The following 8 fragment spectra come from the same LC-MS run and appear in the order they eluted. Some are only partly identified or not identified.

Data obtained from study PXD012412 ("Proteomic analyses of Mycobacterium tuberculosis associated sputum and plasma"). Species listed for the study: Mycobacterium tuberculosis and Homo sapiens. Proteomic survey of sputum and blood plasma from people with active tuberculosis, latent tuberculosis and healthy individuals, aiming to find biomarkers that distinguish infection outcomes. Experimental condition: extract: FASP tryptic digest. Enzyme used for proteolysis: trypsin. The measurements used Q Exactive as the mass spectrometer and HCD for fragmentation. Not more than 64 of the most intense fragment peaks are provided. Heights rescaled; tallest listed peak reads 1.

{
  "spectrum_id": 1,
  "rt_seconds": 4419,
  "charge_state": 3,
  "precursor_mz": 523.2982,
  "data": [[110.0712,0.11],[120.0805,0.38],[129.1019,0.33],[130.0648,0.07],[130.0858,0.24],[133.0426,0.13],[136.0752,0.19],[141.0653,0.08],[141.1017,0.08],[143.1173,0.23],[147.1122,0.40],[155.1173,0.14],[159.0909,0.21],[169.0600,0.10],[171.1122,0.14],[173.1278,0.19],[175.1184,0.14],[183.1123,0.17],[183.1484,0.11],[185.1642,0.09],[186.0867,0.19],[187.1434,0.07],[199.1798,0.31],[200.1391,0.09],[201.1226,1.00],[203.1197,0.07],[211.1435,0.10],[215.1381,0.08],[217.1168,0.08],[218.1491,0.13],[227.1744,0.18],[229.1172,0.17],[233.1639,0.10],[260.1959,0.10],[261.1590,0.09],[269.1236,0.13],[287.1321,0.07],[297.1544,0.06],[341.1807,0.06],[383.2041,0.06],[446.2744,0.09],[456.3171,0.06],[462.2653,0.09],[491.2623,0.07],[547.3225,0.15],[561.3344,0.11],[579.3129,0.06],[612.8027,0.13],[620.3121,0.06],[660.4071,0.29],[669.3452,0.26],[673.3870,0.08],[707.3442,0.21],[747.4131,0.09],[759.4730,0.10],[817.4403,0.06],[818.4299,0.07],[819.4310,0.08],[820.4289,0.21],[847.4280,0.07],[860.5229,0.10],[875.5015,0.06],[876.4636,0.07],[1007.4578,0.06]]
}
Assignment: LGLK(cam)EFYILWTK, outside chance / LGLKE(cam)FYILWTK, outside chance / (cam)-LGLKEFYILWTK, outside chance
Measured neutral mass: 1566.873 Da
Assignments for the leading candidate: y1 +K 147.1122 | y4 +LWT 547.3225 | y5 +I 660.4071 | b2 +LG 171.1122 | y1-H2O 129.1019 | y1-NH3 130.0858 | a2 143.1173 | imm. F 120.0805 | imm. Y 136.0752 | imm. W 159.0909

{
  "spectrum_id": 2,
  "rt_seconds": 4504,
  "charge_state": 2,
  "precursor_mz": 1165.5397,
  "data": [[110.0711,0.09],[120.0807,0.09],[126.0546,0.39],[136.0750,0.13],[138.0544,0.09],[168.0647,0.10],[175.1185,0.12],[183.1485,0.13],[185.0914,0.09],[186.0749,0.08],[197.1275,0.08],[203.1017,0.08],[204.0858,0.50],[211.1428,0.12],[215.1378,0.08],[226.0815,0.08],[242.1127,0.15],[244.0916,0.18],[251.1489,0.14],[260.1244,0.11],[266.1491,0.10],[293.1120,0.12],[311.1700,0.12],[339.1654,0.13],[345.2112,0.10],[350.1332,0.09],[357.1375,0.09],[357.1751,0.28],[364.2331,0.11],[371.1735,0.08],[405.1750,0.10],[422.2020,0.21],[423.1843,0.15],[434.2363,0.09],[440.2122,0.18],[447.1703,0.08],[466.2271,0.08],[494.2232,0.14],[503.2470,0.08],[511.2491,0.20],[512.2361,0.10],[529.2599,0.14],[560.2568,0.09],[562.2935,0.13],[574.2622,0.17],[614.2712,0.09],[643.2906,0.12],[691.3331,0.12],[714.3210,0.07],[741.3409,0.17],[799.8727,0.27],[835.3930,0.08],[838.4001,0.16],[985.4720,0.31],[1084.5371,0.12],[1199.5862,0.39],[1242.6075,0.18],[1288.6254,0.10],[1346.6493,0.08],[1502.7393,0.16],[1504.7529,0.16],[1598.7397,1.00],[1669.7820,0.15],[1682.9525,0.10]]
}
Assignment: ENLT(hexnac)APGSDSAVFFEQGTTR, probable
Precursor mass error: -2.6 ppm; Measured neutral mass: 2329.065 Da
Assignments: y1 +R 175.1185 | y4 +GTT 434.2363 | y5 +Q 562.2935 | y6 +E 691.3331 | y7 +F 838.4001 | y8 +F 985.4720 | y9 +V 1084.5371 | y11 +SA 1242.6075 | y15 1598.7397 | y15^2+ 799.8727 | y16 +A 1669.7820 | y16^2+ 835.3930 | b2 +EN 244.0916 | b3 +L 357.1751 | b2-H2O 226.0815 | b3-H2O 339.1654 | b4-H2O 643.2906 | b5-H2O 714.3210 | internal-PGS 242.1127 | internal-GTT 260.1244 | internal-PGSD 357.1375 | internal-FEQ 405.1750 | imm. F 120.0807

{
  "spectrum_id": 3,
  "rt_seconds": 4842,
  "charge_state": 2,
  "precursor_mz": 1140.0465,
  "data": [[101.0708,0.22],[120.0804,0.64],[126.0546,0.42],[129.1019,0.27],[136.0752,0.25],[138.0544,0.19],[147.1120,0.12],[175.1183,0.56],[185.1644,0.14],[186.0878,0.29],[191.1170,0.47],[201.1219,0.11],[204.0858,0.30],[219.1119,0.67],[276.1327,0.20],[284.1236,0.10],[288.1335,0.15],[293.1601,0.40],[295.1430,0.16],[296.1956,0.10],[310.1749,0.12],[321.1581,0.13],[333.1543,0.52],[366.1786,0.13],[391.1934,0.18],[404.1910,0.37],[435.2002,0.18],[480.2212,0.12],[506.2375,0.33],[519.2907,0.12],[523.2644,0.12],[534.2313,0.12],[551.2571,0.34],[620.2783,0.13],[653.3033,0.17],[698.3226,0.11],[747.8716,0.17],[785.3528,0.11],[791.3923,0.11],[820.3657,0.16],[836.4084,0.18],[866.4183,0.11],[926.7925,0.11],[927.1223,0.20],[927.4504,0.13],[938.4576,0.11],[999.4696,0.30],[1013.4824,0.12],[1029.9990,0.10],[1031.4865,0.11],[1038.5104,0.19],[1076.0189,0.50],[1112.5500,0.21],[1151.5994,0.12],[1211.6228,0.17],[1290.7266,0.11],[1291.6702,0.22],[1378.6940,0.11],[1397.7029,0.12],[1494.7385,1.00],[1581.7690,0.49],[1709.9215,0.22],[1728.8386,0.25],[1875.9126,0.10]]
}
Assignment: AFGQFFSPGEVIYN(hexnac)KTDR, probable
Precursor mass error: -5.3 ppm; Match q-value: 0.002; Measured neutral mass: 2278.078 Da
Assignments: y1 +R 175.1183 | y3 +TD 391.1934 | y4 +K 519.2907 | y5 +N(hexnac) 836.4084 | y6 +Y 999.4696 | y7 +I 1112.5500 | y8 +V 1211.6228 | y11 +PGE 1494.7385 | y11^2+ 747.8716 | y12 +S 1581.7690 | y12^2+ 791.3923 | y13 +F 1728.8386 | y14 +F 1875.9126 | y14^2+ 938.4576 | b2 +AF 219.1119 | b3 +G 276.1327 | b4 +Q 404.1910 | b5 +F 551.2571 | b6 +F 698.3226 | b7 +S 785.3528 | b5-NH3 534.2313 | a2 191.1170 | a5 523.2644 | internal-GQ 186.0878 | internal-PGE 284.1236 | internal-FF 295.1430 | internal-FGQ 333.1543 | internal-FGQF 480.2212 | imm. Q 101.0708 | imm. F 120.0804 | imm. Y 136.0752

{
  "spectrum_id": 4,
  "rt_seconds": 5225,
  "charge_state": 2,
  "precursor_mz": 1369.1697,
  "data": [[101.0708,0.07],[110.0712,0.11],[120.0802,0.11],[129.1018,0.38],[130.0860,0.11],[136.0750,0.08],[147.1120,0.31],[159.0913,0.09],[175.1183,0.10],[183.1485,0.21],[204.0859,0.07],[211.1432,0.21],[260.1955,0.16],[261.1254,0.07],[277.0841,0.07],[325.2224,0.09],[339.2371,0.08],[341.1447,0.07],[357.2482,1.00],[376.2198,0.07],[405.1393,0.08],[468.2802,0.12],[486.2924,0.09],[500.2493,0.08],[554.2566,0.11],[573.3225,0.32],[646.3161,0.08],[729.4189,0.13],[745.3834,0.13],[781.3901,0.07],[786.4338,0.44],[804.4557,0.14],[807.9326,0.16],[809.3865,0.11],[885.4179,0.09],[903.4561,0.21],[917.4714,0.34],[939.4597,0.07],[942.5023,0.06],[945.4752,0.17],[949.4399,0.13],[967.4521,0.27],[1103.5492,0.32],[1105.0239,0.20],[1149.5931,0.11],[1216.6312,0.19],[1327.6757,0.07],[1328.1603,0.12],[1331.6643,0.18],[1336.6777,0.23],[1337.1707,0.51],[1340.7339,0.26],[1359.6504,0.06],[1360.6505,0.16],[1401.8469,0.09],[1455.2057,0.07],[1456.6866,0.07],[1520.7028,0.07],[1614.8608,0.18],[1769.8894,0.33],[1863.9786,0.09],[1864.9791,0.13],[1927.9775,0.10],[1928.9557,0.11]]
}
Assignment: KLM(ox)EQYGTPNNIDIWMGGVSEPLK as its M+1 isotope, secure
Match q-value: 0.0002; Measured neutral mass: 2736.325 Da (M+1 peak)
Assignments: y1 +K 147.1120 | y2 +L 260.1955 | y3 +P 357.2482 | y4 +E 486.2924 | y5 +S 573.3225 | y7 +GV 729.4189 | y8 +G 786.4338 | y9 +M 917.4714 | y10 +W 1103.5492 | y11 +I 1216.6312 | y12 +D 1331.6643 | y16 1769.8894 | y18 +GT 1927.9775 | b5 646.3161 | b6 +Y 809.3865 | b8 +GT 967.4521 | b13 1520.7028 | y1-H2O 129.1018 | y1-NH3 130.0860 | y3-H2O 339.2371 | y4-H2O 468.2802 | b3-CH4SO 325.2224 | b4-H2O 500.2493 | b6-CH4SO 745.3834 | b8-CH4SO 903.4561 | b8-H2O 949.4399 | a6 781.3901 | a8 939.4597 | prec-CH4SO^2+ 1336.6777 | prec-H2O^2+ 1359.6504 | internal-PL-CO 183.1485 | internal-PL 211.1432 | internal-LM(ox) 261.1254 | internal-M(ox)E 277.0841 | internal-M(ox)EQ 405.1393 | internal-PNNID 554.2566 | imm. Q 101.0708 | imm. Y 136.0750 | imm. W 159.0913 | prec-CH4SO^2+ isotope 1337.1707

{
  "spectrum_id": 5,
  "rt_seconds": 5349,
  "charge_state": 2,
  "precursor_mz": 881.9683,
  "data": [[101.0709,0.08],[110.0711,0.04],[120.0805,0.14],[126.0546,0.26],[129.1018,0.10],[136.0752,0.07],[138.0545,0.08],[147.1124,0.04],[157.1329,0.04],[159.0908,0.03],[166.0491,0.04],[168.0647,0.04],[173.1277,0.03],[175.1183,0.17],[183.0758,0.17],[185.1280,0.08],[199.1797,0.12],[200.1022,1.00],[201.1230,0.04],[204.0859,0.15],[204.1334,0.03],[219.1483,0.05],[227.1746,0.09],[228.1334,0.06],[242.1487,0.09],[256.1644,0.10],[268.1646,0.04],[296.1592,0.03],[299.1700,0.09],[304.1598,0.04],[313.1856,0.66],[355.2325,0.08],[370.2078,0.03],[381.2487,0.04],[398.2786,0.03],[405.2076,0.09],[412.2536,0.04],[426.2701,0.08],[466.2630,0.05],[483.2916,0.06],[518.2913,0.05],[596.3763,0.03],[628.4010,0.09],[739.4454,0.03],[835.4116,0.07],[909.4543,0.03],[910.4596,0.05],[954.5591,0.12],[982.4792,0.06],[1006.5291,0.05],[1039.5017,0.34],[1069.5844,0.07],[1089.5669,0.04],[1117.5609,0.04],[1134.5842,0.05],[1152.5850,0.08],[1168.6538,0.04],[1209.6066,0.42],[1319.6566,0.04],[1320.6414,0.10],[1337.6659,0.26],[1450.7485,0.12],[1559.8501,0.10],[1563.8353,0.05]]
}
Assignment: AQLLQGLGFN(hexnac)LTER, probable
Precursor mass error: -2.3 ppm; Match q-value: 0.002; Measured neutral mass: 1761.922 Da
Assignments: y1 +R 175.1183 | y2 +E 304.1598 | y3 +T 405.2076 | y4 +L 518.2913 | y5 +N(hexnac) 835.4116 | y6 +F 982.4792 | y7 +G 1039.5017 | y8 +L 1152.5850 | y9 +G 1209.6066 | y10 +Q 1337.6659 | y11 +L 1450.7485 | y12 +L 1563.8353 | b2 +AQ 200.1022 | b3 +L 313.1856 | b4 +L 426.2701 | y8-H2O 1134.5842 | y10-H2O 1319.6566 | y10-NH3 1320.6414 | b2-NH3 183.0758 | b3-NH3 296.1592 | internal-LL-CO 199.1797 | internal-LL 227.1746 | internal-GLG 228.1334 | internal-QL 242.1487 | internal-LQG 299.1700 | internal-QLL 355.2325 | internal-LLQG 412.2536 | internal-QLLQ 483.2916 | imm. Q 101.0709 | imm. F 120.0805

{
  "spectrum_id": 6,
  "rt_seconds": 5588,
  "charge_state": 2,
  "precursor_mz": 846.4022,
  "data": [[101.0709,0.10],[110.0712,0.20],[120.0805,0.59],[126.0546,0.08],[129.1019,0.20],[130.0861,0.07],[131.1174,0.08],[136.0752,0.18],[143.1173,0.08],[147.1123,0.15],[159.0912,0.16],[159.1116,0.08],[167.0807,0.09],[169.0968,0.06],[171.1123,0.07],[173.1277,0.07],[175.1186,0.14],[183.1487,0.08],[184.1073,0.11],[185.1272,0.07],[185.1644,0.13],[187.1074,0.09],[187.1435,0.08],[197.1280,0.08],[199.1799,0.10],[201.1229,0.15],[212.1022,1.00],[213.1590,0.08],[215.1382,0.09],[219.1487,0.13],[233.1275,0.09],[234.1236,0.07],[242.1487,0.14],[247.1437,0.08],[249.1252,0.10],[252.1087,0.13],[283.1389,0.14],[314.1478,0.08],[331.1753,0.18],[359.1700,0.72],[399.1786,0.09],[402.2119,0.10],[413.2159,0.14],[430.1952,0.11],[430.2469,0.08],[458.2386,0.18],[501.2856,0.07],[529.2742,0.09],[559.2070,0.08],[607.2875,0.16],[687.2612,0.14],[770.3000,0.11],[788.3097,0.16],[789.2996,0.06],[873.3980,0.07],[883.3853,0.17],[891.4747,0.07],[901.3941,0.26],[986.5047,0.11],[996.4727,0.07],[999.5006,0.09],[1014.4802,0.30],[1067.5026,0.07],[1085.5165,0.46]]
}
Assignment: GGHFC(cam)GATLIAPNFVM, secure
Precursor mass error: -3.6 ppm; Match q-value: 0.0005; Measured neutral mass: 1690.790 Da
Assignments: y2 +VM 249.1252 | y5 +PNF 607.2875 | b3 +GGH 252.1087 | b4 +F 399.1786 | b5 +C(cam) 559.2070 | b7 +GA 687.2612 | b8 +T 788.3097 | b9 +L 901.3941 | b10 +I 1014.4802 | b11 +A 1085.5165 | b8-H2O 770.3000 | b9-H2O 883.3853 | b10-H2O 996.4727 | b11-H2O 1067.5026 | a9 873.3980 | internal-APN 283.1389 | internal-PNF 359.1700 | internal-PNFV 458.2386 | imm. H 110.0712 | imm. F 120.0805

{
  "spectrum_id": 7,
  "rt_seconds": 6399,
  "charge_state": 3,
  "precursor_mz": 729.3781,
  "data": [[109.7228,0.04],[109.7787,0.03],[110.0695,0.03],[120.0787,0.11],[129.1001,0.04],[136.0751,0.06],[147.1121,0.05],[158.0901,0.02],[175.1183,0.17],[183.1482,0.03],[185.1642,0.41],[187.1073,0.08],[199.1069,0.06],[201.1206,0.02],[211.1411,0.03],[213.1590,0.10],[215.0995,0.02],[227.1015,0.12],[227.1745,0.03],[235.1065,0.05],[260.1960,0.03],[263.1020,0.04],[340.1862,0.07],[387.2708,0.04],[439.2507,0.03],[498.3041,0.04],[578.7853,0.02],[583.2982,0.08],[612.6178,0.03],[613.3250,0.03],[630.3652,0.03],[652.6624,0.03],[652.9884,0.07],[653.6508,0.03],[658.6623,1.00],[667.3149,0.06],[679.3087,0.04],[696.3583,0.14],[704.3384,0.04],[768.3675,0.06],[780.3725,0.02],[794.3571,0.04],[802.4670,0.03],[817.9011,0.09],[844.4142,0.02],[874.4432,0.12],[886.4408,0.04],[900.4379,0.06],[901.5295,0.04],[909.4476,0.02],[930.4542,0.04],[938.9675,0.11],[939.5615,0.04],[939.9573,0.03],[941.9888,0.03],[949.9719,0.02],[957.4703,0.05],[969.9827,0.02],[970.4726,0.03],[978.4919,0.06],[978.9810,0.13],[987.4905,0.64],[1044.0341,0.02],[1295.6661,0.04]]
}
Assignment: no confident match
Measured neutral mass: 2185.112 Da

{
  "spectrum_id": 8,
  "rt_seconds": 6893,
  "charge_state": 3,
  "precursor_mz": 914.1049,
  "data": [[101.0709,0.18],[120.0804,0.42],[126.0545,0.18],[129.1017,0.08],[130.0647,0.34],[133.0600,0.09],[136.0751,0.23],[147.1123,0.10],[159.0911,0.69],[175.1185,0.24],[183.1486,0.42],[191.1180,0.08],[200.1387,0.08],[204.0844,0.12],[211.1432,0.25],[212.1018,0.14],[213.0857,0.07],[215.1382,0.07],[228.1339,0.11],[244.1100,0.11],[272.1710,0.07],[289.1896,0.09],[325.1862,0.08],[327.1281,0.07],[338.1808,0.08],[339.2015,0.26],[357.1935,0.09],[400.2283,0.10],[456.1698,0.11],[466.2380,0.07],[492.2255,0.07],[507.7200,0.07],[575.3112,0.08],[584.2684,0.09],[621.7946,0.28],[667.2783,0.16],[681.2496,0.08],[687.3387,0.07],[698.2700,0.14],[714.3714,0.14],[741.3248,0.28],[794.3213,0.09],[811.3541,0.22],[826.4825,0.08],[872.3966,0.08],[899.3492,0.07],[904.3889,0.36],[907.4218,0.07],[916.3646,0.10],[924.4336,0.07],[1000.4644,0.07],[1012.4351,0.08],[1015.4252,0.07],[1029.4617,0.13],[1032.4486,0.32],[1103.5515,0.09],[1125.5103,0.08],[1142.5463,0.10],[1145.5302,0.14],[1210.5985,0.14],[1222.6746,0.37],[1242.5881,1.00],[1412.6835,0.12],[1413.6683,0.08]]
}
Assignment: FAPDNEQNILWGLPLQYGW(diox)QYR, probable
Precursor mass error: -5.6 ppm; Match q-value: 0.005; Measured neutral mass: 2739.293 Da
Assignments: y1 +R 175.1185 | y2 +Y 338.1808 | y3 +Q 466.2380 | y5 +GW(diox) 741.3248 | y6 +Y 904.3889 | y7 +Q 1032.4486 | y8 +L 1145.5302 | y9 +P 1242.5881 | y9^2+ 621.7946 | y11 +GL 1412.6835 | b8 916.3646 | b9 +I 1029.4617 | b10 +L 1142.5463 | y4-NH3 667.2783 | y7-NH3 1015.4252 | b8-NH3 899.3492 | b9-NH3 1012.4351 | b10-NH3 1125.5103 | a2 191.1180 | internal-LP-CO 183.1486 | internal-NI-CO 200.1387 | internal-LP 211.1432 | internal-PD 213.0857 | internal-NI 228.1339 | internal-PDN 327.1281 | internal-PLQ 339.2015 | internal-PDNE 456.1698 | internal-PDNEQN 698.2700 | imm. Q 101.0709 | imm. F 120.0804 | imm. Y 136.0751 | imm. W 159.0911